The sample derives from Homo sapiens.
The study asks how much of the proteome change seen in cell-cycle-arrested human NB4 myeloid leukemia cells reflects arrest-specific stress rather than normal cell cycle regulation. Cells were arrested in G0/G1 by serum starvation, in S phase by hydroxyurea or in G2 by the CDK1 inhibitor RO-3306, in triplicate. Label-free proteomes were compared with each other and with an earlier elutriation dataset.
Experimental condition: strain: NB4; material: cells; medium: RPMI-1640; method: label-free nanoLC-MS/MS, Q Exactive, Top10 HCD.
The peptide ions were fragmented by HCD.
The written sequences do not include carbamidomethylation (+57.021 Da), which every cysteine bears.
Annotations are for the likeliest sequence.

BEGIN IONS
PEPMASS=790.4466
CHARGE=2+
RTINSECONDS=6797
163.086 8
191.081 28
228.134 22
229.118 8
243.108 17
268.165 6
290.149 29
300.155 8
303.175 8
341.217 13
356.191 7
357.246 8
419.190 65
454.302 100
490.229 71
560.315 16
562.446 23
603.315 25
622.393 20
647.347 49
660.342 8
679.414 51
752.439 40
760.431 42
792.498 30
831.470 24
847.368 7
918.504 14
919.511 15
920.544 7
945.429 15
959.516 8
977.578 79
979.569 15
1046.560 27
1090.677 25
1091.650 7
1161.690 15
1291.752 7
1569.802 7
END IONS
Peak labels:
m/z 357.25: y3 +PLK
m/z 454.30: y4 +P
m/z 622.39: y6 +PA
m/z 679.41: y7 +G
m/z 792.50: y8 +I
m/z 920.54: y9 +Q
m/z 977.58: y10 +G
m/z 1090.68: y11 +L
m/z 1161.69: y12 +A
m/z 191.08: b1 +[Carbamyl]-F
m/z 290.15: b2 +V
m/z 419.19: b3 +E
m/z 490.23: b4 +A
m/z 603.32: b5 +L
m/z 660.34: b6 +G
m/z 163.09: a1
m/z 229.12: int(VE)
m/z 268.17: int(IGP)
m/z 300.16: int(VEA)
m/z 356.19: int(GQIG)
Top hit: [Carbamyl]-FVEALGQIGPAPPLK (prob. 0.99)
Mods: carbamylation on the N-terminus
Chemical formula: C74H118N18O20
Calculated mass: 1578.8770 Da
Error: +1.1 ppm
Source protein: Multifunctional protein CAD (CAD, P27708)
Protein positions: 1436-1450
Species: Homo sapiens
Neutral mass: 1578.879 Da
Residues the ladder does not order: P10-A11, P13-K15